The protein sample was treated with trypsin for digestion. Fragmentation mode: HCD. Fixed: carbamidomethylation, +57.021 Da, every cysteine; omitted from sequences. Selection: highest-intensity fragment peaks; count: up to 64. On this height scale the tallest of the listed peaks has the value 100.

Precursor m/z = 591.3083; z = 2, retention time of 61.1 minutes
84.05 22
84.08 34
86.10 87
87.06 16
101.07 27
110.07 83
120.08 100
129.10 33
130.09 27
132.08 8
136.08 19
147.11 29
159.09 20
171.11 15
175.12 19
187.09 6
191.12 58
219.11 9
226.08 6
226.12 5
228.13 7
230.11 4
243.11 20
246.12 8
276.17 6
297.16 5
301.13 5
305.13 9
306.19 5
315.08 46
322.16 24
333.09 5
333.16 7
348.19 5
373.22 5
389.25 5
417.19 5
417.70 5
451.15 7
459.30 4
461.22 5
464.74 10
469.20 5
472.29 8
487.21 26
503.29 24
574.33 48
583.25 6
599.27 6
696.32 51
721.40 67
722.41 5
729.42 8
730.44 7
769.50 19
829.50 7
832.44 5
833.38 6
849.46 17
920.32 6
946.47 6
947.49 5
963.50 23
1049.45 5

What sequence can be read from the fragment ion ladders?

The precursor at m/z 591.3083 with charge 2+ has a neutral mass of 1180.602 Da.

y ladder, starting at 19.018 for water plus a proton, read from the C-terminus:
y1 175.12: +156.10 = R
y2 276.17: +101.05 = T
y3 389.25: +113.08 = L/I
y4 503.29: +114.04 = N
y5 574.33: +71.04 = A
y6 721.40: +147.07 = F
y7 849.46: +128.06 = Q
y8 963.50: +114.04 = N
Step from the last y ion to MH+: 218.11 = a gap that fits A + F (order open)

b fragments, read from the N-terminus, starting with one proton (1.007):
b2 219.11: +218.10 = a gap that fits A + F (order open)
b3 333.16: +114.05 = N
b4 461.22: +128.06 = Q

Combined: <218.10>NQFANLTR. These steps give only the mass of each gap. L = Leu or Ile.

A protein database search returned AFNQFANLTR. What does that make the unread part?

- AF: calculated 218.106, observed 218.10
Calculated mass 1180.599 Da; observed 1180.602 Da.

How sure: 0.99
Ion assignments: 84.05 [Q-17 immonium], 86.10 [L/I immonium], 87.06 [N immonium], 101.07 [Q immonium], 120.08 [F immonium], 175.12 [y1], 191.12 [a2], 219.11 [b2], 228.13 [int(NL)], 243.11 [int(NQ)], 276.17 [y2], 333.16 [b3], 389.25 [y3], 461.22 [b4], 503.29 [y4], 574.33 [y5], 721.40 [y6], 832.44 [y7-17], 849.46 [y7], 946.47 [y8-17], 963.50 [y8]